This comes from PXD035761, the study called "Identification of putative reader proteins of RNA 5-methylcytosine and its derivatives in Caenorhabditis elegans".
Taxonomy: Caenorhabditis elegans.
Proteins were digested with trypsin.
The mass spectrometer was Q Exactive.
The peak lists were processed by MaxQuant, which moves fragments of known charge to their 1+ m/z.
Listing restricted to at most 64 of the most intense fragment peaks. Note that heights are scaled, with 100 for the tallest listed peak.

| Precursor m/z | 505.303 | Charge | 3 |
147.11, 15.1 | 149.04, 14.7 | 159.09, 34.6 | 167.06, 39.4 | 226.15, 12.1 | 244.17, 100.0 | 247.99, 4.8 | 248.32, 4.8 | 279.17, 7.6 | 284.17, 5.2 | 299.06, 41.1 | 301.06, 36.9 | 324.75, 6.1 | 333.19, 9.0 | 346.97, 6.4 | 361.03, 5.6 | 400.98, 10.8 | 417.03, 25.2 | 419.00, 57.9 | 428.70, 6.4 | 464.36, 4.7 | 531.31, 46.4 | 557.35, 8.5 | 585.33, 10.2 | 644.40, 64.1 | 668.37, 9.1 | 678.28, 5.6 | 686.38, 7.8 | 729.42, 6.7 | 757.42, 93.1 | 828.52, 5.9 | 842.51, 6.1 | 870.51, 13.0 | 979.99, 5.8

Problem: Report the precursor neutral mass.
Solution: It is 1512.887 Da, since (m/z − 1.00728) × 3 gives that value.

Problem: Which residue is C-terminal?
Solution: Lysine, K.

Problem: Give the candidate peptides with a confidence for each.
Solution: LRDSITAILSSLPK
Confidence: 0.99

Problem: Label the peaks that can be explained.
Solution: 147.11 -> y1; 226.15 -> y2-18; 244.17 -> y2; 531.31 -> y5; 585.33 -> b5; 644.40 -> y6; 668.37 -> b6-18; 686.38 -> b6; 729.42 -> a7; 757.42 -> b7; 828.52 -> y8; 842.51 -> a8; 870.51 -> b8

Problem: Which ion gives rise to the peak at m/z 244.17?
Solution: m/z 244.17 is assigned as y2, that is, the last 2 residues (PK), charge 1+.